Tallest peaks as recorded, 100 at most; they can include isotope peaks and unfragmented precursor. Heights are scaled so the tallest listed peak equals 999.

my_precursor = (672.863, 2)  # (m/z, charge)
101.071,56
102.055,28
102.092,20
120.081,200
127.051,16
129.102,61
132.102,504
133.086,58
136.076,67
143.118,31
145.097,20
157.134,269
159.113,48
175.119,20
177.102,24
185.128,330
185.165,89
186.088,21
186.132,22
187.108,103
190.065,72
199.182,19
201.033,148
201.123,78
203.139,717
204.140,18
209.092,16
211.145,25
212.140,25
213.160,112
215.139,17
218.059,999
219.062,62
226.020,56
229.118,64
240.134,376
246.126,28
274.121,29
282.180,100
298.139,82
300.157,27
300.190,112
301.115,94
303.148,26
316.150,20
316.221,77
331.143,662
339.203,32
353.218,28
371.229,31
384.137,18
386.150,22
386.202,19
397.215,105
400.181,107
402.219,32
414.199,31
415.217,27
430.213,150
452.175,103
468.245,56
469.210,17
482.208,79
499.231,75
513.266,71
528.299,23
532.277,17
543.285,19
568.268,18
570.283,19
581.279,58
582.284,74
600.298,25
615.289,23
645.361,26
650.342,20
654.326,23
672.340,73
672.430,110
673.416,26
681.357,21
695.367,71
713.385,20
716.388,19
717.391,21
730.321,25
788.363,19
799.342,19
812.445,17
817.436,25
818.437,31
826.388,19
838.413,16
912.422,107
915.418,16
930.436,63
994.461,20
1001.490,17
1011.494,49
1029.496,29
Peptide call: GC[+57.0215]IVGQDLSVLAL 0.99
PTMs: carbamidomethylation on C2 | Molecular formula: C58H101N15O19S | Calculated monoisotopic mass: 1343.7119 Da | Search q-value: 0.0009 | Precursor neutral mass: 1343.711 Da | Order not shown by the fragments: G1-C2, G5-Q6, L8-S9
Interpreted peaks: b2+ at 218.059, y2+ at 203.139, b3+ at 331.143, y1+ at 132.102, y2-H2O+ at 185.128, b4+ at 430.213, internal LSV at 300.190, internal IV at 213.160, internal VGQD at 400.181, b9-H2O+ at 912.422, internal SV at 187.108, internal LSV-H2O at 282.180, internal GQD at 301.115, internal IV-CO at 185.165, internal DLS-H2O at 298.139, internal LS at 201.123, y3+ at 316.221, a2+ at 190.065, internal DL at 229.118, b9+ at 930.436, b2+ iso1 at 219.062, imm Q at 101.071, b10-H2O+ at 1011.494, internal SV-CO at 159.113, a4+ at 402.219, internal SVLA at 371.229, internal GQDL at 414.199, b10+ at 1029.496, internal C[+57.0215]I at 274.121, internal C[+57.0215]I-CO at 246.126, internal DLSV at 415.217, a3+ at 303.148, b7+ at 730.321, b6+ at 615.289, y2-H2O+ iso1 at 186.132, internal GQ at 186.088, internal DLS at 316.150, y2+ iso1 at 204.140

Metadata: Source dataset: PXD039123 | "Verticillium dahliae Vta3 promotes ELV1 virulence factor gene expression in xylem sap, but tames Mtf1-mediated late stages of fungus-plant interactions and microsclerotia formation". Material from Verticillium dahliae JR2 was analysed. The digestion used trypsin. The instrument used was Q Exactive HF. Note that fragments of known charge are reported as if singly charged.